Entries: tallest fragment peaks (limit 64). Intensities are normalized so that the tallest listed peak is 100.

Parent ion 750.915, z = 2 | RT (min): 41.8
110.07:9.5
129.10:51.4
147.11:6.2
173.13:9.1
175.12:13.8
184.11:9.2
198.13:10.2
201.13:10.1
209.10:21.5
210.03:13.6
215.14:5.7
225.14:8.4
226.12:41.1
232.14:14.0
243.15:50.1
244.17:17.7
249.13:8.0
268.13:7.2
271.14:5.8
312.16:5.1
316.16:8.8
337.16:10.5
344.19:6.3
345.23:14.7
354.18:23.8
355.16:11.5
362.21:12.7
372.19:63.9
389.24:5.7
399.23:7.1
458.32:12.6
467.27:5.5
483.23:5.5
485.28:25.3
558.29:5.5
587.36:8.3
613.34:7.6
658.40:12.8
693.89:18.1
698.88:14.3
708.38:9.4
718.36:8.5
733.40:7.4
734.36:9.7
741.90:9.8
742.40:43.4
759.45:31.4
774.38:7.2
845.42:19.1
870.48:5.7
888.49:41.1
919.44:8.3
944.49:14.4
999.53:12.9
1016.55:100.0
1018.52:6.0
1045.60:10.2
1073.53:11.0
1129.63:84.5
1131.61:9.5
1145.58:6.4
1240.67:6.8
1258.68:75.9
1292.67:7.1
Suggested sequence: NKEIQETAEILGR
Estimated probability: 0.99
Lower-ranked matches: none close
Observed mass: 1499.815 Da
Peak annotations:
110.07:9.5 <?>
129.10:51.4 <?>
147.11:6.2 <?>
173.13:9.1 <?>
175.12:13.8 <y1>
184.11:9.2 <?>
198.13:10.2 <?>
201.13:10.1 <?>
209.10:21.5 <?>
210.03:13.6 <?>
215.14:5.7 <?>
225.14:8.4 <b2-H2O>
226.12:41.1 <b2-NH3>
232.14:14.0 <y2>
243.15:50.1 <b2>
244.17:17.7 <?>
249.13:8.0 <?>
268.13:7.2 <?>
271.14:5.8 <?>
312.16:5.1 <?>
316.16:8.8 <?>
337.16:10.5 <?>
344.19:6.3 <?>
345.23:14.7 <y3>
354.18:23.8 <b3-H2O>
355.16:11.5 <b3-NH3>
362.21:12.7 <?>
372.19:63.9 <b3>
389.24:5.7 <?>
399.23:7.1 <?>
458.32:12.6 <y4>
467.27:5.5 <b4-H2O>
483.23:5.5 <?>
485.28:25.3 <b4>
558.29:5.5 <?>
587.36:8.3 <y5>
613.34:7.6 <b5>
658.40:12.8 <y6>
693.89:18.1 <y12^2>
698.88:14.3 <?>
708.38:9.4 <?>
718.36:8.5 <?>
733.40:7.4 <?>
734.36:9.7 <?>
741.90:9.8 <precursor-H2O^2>
742.40:43.4 <precursor-NH3^2>
759.45:31.4 <y7>
774.38:7.2 <?>
845.42:19.1 <?>
870.48:5.7 <y8-H2O>
888.49:41.1 <y8>
919.44:8.3 <?>
944.49:14.4 <?>
999.53:12.9 <y9-NH3>
1016.55:100.0 <y9>
1018.52:6.0 <?>
1045.60:10.2 <?>
1073.53:11.0 <?>
1129.63:84.5 <y10>
1131.61:9.5 <?>
1145.58:6.4 <?>
1240.67:6.8 <y11-H2O>
1258.68:75.9 <y11>
1292.67:7.1 <?>

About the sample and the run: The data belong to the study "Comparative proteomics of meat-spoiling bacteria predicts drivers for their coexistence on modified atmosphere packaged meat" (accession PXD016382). The sample: material: bacterial cells; medium: meat simulation medium; time: exponential growth phase. Cleavage enzyme: trypsin. Mass spectrometer Q Exactive HF-X, fragmentation HCD.